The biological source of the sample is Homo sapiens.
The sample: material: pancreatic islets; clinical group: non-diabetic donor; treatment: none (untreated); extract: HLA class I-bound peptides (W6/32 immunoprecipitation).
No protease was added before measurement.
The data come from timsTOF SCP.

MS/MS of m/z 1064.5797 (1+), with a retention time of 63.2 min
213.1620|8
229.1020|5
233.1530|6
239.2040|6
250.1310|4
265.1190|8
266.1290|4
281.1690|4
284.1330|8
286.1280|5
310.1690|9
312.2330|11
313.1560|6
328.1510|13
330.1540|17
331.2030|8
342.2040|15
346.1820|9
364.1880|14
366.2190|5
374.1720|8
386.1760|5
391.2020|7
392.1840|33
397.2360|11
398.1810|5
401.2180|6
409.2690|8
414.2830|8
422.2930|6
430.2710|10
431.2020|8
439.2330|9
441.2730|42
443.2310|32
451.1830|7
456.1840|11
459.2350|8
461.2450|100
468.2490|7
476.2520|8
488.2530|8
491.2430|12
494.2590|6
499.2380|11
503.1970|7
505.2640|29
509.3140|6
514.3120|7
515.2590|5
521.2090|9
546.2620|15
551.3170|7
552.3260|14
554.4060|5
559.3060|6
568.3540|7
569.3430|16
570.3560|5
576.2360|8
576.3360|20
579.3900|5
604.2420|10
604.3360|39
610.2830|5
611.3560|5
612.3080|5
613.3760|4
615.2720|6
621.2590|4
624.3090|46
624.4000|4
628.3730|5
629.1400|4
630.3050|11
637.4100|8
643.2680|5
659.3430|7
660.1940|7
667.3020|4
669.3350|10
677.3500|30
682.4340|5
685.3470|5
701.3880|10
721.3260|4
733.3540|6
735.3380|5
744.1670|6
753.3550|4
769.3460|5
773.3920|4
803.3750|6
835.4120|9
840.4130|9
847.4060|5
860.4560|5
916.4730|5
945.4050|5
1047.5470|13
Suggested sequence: VLVEYPMTL
Probability: 98%
Mods: none | Molecular formula: C50H81N9O14S | Monoisotopic mass: 1063.5624 Da | Precursor mass error: +9.4 ppm | Backbone bonds with an ion: 6 of 8 | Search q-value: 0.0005 | Taxon: Homo sapiens | Measured neutral mass: 1063.572 Da | Order not shown by the fragments: V1-L2, T8-L9
Matched peaks:
213.16	b(2)
233.15	y(2)
312.23	b(3)
330.15	int(PMT)
342.20	int(LVE)
346.18	y(3)-H2O
364.19	y(3)
374.17	int(VEY-H2O)
392.18	int(VEY)
441.27	b(4)
443.23	y(4)-H2O
461.25	y(4)
505.26	int(LVEY)
521.21	int(EYPM)
576.34	a(5)
604.34	b(5)
624.31	y(5)
701.39	b(6)
735.34	y(6)-H2O
753.36	y(6)
1047.55	precursor-NH3